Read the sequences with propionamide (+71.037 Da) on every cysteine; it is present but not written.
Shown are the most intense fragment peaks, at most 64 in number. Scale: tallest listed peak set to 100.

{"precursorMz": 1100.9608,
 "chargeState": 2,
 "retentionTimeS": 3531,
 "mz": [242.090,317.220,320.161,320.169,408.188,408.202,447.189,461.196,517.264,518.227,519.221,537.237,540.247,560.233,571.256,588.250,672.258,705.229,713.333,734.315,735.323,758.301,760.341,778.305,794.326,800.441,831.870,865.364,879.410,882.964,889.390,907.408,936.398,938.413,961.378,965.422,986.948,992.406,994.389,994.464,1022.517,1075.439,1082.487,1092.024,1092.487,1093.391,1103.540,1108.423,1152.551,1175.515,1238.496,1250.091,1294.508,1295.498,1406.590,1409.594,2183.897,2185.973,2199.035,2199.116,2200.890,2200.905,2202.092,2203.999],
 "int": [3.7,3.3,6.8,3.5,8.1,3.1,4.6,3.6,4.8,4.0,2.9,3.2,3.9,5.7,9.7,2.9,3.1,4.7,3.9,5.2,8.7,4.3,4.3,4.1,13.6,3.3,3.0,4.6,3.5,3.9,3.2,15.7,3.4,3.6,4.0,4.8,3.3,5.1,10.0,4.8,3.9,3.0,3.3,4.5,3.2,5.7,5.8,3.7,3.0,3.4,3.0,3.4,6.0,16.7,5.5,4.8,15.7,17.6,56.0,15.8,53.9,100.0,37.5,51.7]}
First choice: AFTSEEELGENEMYYCSK - fairly high, 90%
Molecular formula: C94H137N21O36S2 | Precursor error: +4.3 ppm | Share of listed intensity explained: 31% | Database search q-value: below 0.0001 | Protein match: Ubiquitin carboxyl-terminal hydrolase 32 (USP32, Q8NFA0) | Location: 1241-1258 | Protein's organism: Homo sapiens | Order not shown by the fragments: A1-T3, S4-E7, G9-E10, C16-K18
Fragment annotation:
m/z 408.188: y3 +CSK
m/z 571.256: y4 +Y
m/z 734.315: y5 +Y
m/z 865.364: y6 +M
m/z 994.389: y7 +E
m/z 1108.423: y8 +N
m/z 1294.508: y10 +GE
m/z 320.161: b3 +AFT
m/z 794.326: b7
m/z 907.408: b8 +L
m/z 518.227: b5-H2O
m/z 889.390: b8-H2O
m/z 1075.439: b10-H2O
m/z 879.410: a8
m/z 2200.905: parent

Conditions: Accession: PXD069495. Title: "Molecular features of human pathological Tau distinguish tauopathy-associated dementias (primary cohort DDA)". The sample is from Homo sapiens. Conditions of this sample: material: cerebral cortex; clinical group: Alzheimer disease; extract: sarkosyl-insoluble fraction. Proteolysis: trypsin. The data come from timsTOF Pro.